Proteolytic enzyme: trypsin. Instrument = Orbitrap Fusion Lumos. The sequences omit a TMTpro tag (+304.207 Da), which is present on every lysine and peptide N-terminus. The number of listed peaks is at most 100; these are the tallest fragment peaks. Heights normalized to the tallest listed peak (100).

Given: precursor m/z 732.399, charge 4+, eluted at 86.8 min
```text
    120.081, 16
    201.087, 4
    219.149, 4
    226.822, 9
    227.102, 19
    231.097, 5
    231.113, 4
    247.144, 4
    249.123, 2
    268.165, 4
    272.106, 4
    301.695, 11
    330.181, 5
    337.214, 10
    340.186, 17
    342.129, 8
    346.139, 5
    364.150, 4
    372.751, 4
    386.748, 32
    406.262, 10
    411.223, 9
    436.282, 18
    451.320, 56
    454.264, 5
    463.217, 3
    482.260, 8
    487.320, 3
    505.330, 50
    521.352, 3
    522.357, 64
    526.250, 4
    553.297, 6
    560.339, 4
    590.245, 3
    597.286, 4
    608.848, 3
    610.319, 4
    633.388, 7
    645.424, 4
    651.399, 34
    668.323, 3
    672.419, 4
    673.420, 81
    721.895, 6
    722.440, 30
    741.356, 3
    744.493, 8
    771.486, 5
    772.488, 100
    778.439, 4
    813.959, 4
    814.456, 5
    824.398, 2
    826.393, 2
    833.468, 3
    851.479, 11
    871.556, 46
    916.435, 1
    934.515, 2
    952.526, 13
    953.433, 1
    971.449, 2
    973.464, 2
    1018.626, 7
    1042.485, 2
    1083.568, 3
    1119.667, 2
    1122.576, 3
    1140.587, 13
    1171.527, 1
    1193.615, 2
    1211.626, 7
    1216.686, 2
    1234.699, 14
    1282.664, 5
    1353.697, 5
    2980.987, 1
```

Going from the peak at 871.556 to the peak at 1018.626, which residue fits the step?
Difference 147.070, in line with phenylalanine (F) (residue mass 147.068).

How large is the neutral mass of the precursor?
The value is 2925.567 Da, the product of (m/z − 1.00728) and 4.

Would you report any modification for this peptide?
No modifications to list.

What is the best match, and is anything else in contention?
1) TVPAVVFTDPEIAAAGMTEAEAK (99%)

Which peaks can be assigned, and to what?
120.081 [imm. F], 201.087 [internal EA], 219.149 [internal VF-CO], 227.102 [internal PE], 231.097 [internal TE], 231.113 [internal FT-H2O], 247.144 [internal VF], 249.123 [internal FT], 268.165 [internal VPA], 340.186 [internal PEI], 342.129 [internal DPE], 346.139 [internal FTD-H2O], 364.150 [internal FTD], 406.262 [b1], 411.223 [internal PEIA], 451.320 [y1], 463.217 [internal VFTD], 482.260 [internal PEIAA], 487.320 [b2-H2O], 505.330 [b2], 522.357 [y2], 553.297 [internal PEIAAA], 633.388 [y3-H2O], 645.424 [a4], 651.399 [y3], 673.420 [b4], 722.440 [y4], 744.493 [a5], 772.488 [b5], 833.468 [y5-H2O], 851.479 [y5], 871.556 [b6], 934.515 [y6-H2O], 952.526 [y6], 1018.626 [b7], 1083.568 [y7], 1119.667 [b8], 1122.576 [y8-H2O], 1140.587 [y8], 1193.615 [y9-H2O], 1211.626 [y9], 1216.686 [b9-H2O], 1234.699 [b9], 1282.664 [y10], 1353.697 [y11]

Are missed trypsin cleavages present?
There are none.